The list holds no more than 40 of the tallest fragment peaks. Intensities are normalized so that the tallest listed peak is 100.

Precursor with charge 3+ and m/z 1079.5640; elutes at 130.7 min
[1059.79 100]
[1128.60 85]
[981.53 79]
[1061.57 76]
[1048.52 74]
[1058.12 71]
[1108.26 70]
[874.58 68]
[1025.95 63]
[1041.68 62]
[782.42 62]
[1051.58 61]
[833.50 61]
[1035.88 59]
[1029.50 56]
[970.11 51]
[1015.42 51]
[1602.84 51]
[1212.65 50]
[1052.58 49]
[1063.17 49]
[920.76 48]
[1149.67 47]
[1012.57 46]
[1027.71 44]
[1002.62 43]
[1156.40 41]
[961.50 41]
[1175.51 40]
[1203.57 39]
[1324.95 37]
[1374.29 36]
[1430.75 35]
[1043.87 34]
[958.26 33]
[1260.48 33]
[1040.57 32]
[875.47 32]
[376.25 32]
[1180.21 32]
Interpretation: (tmt)-FLVEDYC(cam)FADLAPQK(tmt)PAPPLDTDR [0.90]
Mods: a TMT 6/10/11-plex tag on the N-terminus, carbamidomethylation on C7 and a TMT 6/10/11-plex tag on K15
Elemental formula: C142[13C]8H228N32[15N]2O43S
Calculated mass: 3235.6629 Da
Error: +2.2 ppm
Share of listed intensity explained: 31%
Backbone bonds with an ion: 11 of 23
Source protein: DNA polymerase delta subunit 2 (POLD2, P49005)
Species: Homo sapiens
Observed mass: 3235.670 Da
Peak annotations:
[1059.79 100] [n/a]
[1128.60 85] [b15²⁺]
[981.53 79] [y9]
[1061.57 76] [n/a]
[1048.52 74] [n/a]
[1058.12 71] [n/a]
[1108.26 70] [n/a]
[874.58 68] [y14²⁺]
[1025.95 63] [n/a]
[1041.68 62] [n/a]
[782.42 62] [y12²⁺]
[1051.58 61] [n/a]
[833.50 61] [b5]
[1035.88 59] [n/a]
[1029.50 56] [n/a]
[970.11 51] [n/a]
[1015.42 51] [n/a]
[1602.84 51] [b11]
[1212.65 50] [b17²⁺]
[1052.58 49] [n/a]
[1063.17 49] [n/a]
[920.76 48] [n/a]
[1149.67 47] [n/a]
[1012.57 46] [n/a]
[1027.71 44] [n/a]
[1002.62 43] [n/a]
[1156.40 41] [b7]
[961.50 41] [n/a]
[1175.51 40] [n/a]
[1203.57 39] [n/a]
[1324.95 37] [y21²⁺]
[1374.29 36] [y22²⁺]
[1430.75 35] [y23²⁺]
[1043.87 34] [n/a]
[958.26 33] [n/a]
[1260.48 33] [y20²⁺]
[1040.57 32] [n/a]
[875.47 32] [n/a]
[376.25 32] [n/a]
[1180.21 32] [n/a]

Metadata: Taxon: Homo sapiens. Sample details: fraction: 17. The proteins were cleaved with trypsin. Mass spectrometer: Orbitrap Fusion Lumos. Fragmentation method: CID. Fragment tolerance: 0.5 m/z.